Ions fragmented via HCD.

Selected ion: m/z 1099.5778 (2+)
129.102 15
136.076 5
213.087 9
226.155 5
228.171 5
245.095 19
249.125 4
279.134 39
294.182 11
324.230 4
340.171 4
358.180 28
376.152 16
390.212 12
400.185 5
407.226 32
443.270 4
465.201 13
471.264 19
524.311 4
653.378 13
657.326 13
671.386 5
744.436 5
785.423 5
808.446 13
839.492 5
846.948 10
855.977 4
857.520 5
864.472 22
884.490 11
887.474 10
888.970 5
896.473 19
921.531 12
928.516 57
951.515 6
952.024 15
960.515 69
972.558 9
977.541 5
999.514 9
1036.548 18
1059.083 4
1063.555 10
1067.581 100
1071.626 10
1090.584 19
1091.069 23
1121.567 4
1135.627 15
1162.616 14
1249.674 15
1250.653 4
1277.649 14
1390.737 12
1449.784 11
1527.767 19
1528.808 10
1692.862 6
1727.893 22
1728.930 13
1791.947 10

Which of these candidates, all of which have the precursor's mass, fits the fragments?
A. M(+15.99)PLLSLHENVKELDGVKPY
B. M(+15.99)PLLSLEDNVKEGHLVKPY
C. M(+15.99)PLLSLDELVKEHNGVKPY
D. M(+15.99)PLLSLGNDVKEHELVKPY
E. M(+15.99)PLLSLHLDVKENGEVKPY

E.

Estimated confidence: 0.99
Ions assigned:
136.076 imm(Y)
226.155 int. KP
228.171 int. VK
245.095 b2
279.134 y2
294.182 b3-CH4SO
324.230 int. PLL
340.171 b3-H2O
358.180 b3
400.185 int. NGEV
407.226 y3
443.270 a4
471.264 b4
653.378 b6-H2O
671.386 b6
808.446 b7
846.948 b15^2
887.474 b16-H2O^2
896.473 b16^2
921.531 b8
951.515 b17-H2O^2
960.515 b17^2
972.558 b9-CH4SO
977.541 y17^2
1036.548 b9
1063.555 y9
1067.581 precursor-CH4SO^2
1071.626 b10-CH4SO
1090.584 precursor-H2O^2
1091.069 precursor-NH3^2
1135.627 b10
1162.616 y10
1277.649 y11
1390.737 y12
1527.767 y13
1692.862 b15
1727.893 y15
1791.947 b16